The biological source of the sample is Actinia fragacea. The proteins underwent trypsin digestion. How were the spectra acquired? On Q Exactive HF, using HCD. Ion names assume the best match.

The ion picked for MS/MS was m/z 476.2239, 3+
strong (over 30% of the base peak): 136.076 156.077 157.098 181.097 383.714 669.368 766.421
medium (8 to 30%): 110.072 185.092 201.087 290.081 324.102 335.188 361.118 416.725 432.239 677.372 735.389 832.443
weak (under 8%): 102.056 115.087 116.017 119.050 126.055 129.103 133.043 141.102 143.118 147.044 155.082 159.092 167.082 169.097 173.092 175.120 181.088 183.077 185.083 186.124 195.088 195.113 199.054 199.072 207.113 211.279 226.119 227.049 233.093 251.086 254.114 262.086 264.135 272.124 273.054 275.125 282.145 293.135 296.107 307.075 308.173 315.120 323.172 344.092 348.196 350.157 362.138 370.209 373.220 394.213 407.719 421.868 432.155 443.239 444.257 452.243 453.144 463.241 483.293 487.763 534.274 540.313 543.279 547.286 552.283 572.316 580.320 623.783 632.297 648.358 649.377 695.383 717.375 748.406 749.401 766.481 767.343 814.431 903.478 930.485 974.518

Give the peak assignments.
156.077 (y1); 293.135 (y2); 350.157 (y3); 463.241 (y4); 648.358 (y5); 735.389 (y6); 832.443 (y7); 416.725 (y7^2); 903.478 (y8); 452.243 (y8^2); 974.518 (y9); 487.763 (y9^2); 552.283 (y10^2); 632.297 (y11^2); 421.868 (y11^3); 324.102 (b2); 453.144 (b3); 275.125 (y2-H2O); 717.375 (y6-H2O); 814.431 (y7-H2O); 407.719 (y7-H2O^2); 443.239 (y8-H2O^2); 543.279 (y10-H2O^2); 623.783 (y11-NH3^2); 296.107 (a2); 254.114 (int EAA-H2O); 272.124 (int EAA); 308.173 (int LGH); 361.118 (int C(cam)EA); 370.209 (int PSK(cam)); 432.155 (int C(cam)EAA); 483.293 (int PSK(cam)L); 540.313 (int PSK(cam)LG); 677.372 (int PSK(cam)LGH); 102.056 (imm. E); 110.072 (imm. H); 133.043 (imm. C(cam)); 136.076 (imm. Y)

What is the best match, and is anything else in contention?
1) YC(cam)EAAPSK(cam)LGHH (prob. 90%)